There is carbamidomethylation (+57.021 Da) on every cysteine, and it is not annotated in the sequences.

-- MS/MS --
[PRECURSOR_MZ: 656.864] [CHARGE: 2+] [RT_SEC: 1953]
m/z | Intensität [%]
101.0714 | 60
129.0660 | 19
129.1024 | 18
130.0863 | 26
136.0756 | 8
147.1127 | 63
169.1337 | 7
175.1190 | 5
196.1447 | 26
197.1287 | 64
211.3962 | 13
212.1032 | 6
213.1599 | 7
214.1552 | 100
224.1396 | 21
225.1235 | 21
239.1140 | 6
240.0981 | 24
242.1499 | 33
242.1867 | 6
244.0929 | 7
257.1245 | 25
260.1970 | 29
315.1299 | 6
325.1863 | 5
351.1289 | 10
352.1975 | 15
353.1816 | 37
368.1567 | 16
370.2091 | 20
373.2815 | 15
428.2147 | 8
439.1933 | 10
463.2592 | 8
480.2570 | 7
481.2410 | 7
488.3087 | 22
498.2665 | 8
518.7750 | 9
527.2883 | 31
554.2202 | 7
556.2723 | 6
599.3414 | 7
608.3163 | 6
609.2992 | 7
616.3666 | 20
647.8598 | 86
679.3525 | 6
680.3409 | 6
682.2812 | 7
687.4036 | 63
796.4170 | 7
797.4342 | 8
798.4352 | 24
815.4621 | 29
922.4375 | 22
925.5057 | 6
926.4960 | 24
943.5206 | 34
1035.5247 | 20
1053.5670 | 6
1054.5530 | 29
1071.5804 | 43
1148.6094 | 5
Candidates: {"QIQQQAQDLIK": "99%"}
Monoisotopic mass: 1311.7147 Da
Matched intensity: 79%
Bonds covered: 9 of 10
Source protein: Protease (pqqE, P74305)
Protein positions: 159-169
Species: Synechocystis sp.
Measured neutral mass: 1311.713 Da
Order not shown by the fragments: Q1-I2
Marked peaks:
  101.0714 a1
  129.1024 y1-H2O
  130.0863 y1-NH3
  147.1127 y1
  214.1552 a2
  224.1396 b2-H2O
  225.1235 b2-NH3
  242.1499 b2
  242.1867 y2-H2O
  244.0929 int QD
  257.1245 int QQ
  260.1970 y2
  315.1299 int AQD
  352.1975 b3-H2O
  353.1816 b3-NH3
  370.2091 b3
  373.2815 y3
  428.2147 int AQDL
  463.2592 y8-H2O^2+
  480.2570 b4-H2O
  481.2410 b4-NH3
  488.3087 y4
  498.2665 b4
  527.2883 y9-H2O^2+
  599.3414 y5-NH3
  608.3163 b5-H2O
  609.2992 b5-NH3
  616.3666 y5
  647.8598 parent-H2O^2+
  679.3525 b6-H2O
  680.3409 b6-NH3
  687.4036 y6
  798.4352 y7-NH3
  815.4621 y7
  922.4375 b8-H2O
  925.5057 y8-H2O
  926.4960 y8-NH3
  943.5206 y8
  1035.5247 b9-H2O
  1053.5670 y9-H2O
  1054.5530 y9-NH3
  1071.5804 y9
  1148.6094 b10-H2O

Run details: This one is from Synechocystis sp. PCC 6803 substr. GT-I. Sample conditions: strain: PCC 6803 substrain GT-I; material: cells; medium: BG-11; setting: turbidostat photobioreactor, artificial day-night light regime, 7% CO2. The protein sample was treated with trypsin for digestion. Instrument and fragmentation method: Q Exactive HF, HCD.